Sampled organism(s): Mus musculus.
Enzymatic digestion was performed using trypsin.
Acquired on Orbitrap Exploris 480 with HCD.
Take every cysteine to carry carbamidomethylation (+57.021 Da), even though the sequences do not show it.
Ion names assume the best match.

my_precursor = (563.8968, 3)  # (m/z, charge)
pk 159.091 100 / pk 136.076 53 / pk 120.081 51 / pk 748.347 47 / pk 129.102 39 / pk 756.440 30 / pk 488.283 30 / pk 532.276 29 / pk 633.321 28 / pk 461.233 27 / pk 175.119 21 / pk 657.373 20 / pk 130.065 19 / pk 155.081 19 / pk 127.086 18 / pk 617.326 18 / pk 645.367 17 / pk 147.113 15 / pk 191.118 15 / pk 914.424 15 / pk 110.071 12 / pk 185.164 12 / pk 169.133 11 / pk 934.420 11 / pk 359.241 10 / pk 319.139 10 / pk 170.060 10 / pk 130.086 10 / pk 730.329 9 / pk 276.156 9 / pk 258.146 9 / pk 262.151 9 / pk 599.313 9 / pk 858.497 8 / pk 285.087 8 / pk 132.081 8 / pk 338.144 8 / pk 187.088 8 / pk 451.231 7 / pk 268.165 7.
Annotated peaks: 136.08 Imm-Y | 488.28 y4 | 175.12 y1 | 617.33 y5 | 359.24 y3 | 599.31 y5-H2O
Match: MNVSPDVNYEELAR with an iron(III) ion in place of three protons (+52.911 Da); the site is not settled (40%); something else (60%)
Neutral mass: 1688.669 Da